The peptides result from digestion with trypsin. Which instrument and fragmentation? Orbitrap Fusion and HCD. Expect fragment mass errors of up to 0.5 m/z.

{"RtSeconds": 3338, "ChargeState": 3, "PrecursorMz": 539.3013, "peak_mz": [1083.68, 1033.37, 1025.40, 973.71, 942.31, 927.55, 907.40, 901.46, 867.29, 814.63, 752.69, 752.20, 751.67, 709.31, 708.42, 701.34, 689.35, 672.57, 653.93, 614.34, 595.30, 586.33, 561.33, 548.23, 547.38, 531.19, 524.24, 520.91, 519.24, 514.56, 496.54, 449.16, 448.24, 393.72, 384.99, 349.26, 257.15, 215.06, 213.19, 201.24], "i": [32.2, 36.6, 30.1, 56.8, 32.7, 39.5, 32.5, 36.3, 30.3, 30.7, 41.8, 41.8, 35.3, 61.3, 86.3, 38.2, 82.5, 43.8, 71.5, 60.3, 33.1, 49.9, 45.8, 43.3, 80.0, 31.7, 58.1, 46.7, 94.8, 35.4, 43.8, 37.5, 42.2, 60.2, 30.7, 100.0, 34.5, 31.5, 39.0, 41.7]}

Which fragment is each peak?
349.26,y3
448.24,y4
561.33,y5
689.35,y6
708.42,y13²⁺
752.20,y14²⁺
201.24,b2
701.34,b7
927.55,b9

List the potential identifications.
LSGEKEGLLQLVSDK [secure]

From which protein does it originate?
L-ascorbate peroxidase 1, cytosolic (APX1, Q05431), residues 195 to 209 (not unique: other genes encoding it, 1).

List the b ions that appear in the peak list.
b2, b7 and b9.